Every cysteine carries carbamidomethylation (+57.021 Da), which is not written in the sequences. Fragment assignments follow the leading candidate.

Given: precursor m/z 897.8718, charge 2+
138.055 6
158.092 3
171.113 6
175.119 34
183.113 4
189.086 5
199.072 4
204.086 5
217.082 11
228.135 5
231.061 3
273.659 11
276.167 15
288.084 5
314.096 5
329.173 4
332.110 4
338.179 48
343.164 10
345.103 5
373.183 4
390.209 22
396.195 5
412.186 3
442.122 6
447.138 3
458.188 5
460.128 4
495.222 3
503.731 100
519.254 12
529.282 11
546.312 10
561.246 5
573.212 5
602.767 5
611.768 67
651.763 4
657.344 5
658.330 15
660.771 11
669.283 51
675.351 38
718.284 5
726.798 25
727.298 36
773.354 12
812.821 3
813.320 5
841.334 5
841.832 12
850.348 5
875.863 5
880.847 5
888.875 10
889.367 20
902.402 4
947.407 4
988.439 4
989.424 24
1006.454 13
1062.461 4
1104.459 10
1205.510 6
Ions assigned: 158.092 is y_1-NH3, 171.113 is b_2, 175.119 is y_1, 189.086 is internal-DT-CO, 199.072 is internal-DT-H2O, 217.082 is internal-DT, 228.135 is b_3, 231.061 is internal-DD, 276.167 is y_2, 288.084 is internal-GDD, 332.110 is internal-DDT, 343.164 is b_4, 345.103 is internal-GGDD, 373.183 is y_3-NH3, 390.209 is y_3, 447.138 is internal-DDDT, 458.188 is b_5, 495.222 is y_8-NH3(2+), 503.731 is y_8(2+), 529.282 is y_4-NH3, 546.312 is y_4, 561.246 is y_9(2+), 573.212 is b_6, 602.767 is y_10-H2O(2+), 611.768 is y_10(2+), 657.344 is y_5-H2O, 658.330 is y_5-NH3, 660.771 is y_11-NH3(2+), 669.283 is y_11(2+), 675.351 is y_5, 718.284 is y_12-NH3(2+), 726.798 is y_12(2+), 727.298 is y_12(2+) M+1, 773.354 is y_6-NH3, 812.821 is y_14(2+), 813.320 is y_14(2+) M+1, 841.334 is y_15(2+), 888.875 is precursor-H2O(2+), 889.367 is precursor-NH3(2+), 902.402 is y_7-NH3, 988.439 is y_8-H2O, 989.424 is y_8-NH3, 1006.454 is y_8, 1104.459 is y_9-NH3, 1205.510 is y_10-NH3
ID: LGGDDDTDSEDERNTR [almost certain]
Modifications: none
Formula: C67H107N23O35
Precursor error: -0.5 ppm
Protein's organism: Treponema denticola

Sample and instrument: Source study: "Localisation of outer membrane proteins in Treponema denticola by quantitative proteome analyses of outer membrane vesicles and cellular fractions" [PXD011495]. Sample: Treponema denticola ATCC 35405. Sample details: strain: ATCC 35405. The protein sample was treated with trypsin for digestion. Mass spectrometer: Q Exactive.